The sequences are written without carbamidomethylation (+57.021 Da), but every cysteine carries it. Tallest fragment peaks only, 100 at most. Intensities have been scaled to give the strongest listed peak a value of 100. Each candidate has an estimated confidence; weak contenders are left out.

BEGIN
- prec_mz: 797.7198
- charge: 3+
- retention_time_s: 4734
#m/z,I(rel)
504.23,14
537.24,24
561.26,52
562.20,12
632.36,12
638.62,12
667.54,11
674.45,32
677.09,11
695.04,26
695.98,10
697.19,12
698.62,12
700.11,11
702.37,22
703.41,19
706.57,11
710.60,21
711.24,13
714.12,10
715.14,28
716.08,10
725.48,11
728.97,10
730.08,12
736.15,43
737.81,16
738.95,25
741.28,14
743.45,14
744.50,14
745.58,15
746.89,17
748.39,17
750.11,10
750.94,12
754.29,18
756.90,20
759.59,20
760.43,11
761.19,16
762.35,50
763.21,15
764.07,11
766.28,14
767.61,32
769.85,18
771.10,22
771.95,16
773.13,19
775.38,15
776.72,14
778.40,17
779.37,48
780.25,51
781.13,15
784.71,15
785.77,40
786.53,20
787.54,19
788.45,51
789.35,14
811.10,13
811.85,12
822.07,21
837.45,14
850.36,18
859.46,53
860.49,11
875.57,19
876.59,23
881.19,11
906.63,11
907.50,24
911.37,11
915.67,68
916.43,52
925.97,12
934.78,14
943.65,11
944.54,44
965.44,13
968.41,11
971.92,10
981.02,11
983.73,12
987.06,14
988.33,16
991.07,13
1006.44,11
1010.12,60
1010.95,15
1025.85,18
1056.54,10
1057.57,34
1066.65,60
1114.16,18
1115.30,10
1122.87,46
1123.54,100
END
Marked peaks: 504.23 y4, 561.26 y5, 674.45 y6, 915.67 y8, 738.95 b13^2, 859.46 b15^2, 944.54 b17^2, 1010.12 b18^2, 1066.65 b19^2, 1122.87 b20^2, 562.20 y5 iso1
Proposed peptides:
1. HPWGYMQSSSDEAQLLGMLIK [confident, 99%]
Elemental formula: C106H163N27O32S2 | Error: -1.0 ppm | Bond coverage: 7 of 20 | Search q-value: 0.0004 | Neutral mass: 2390.138 Da | Residues whose order the peaks leave open: H1-A13, Q14-L15

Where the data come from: The digest was prepared with trypsin. Fragmented using CID. Fragment masses are of low resolution, good to about 0.5 m/z.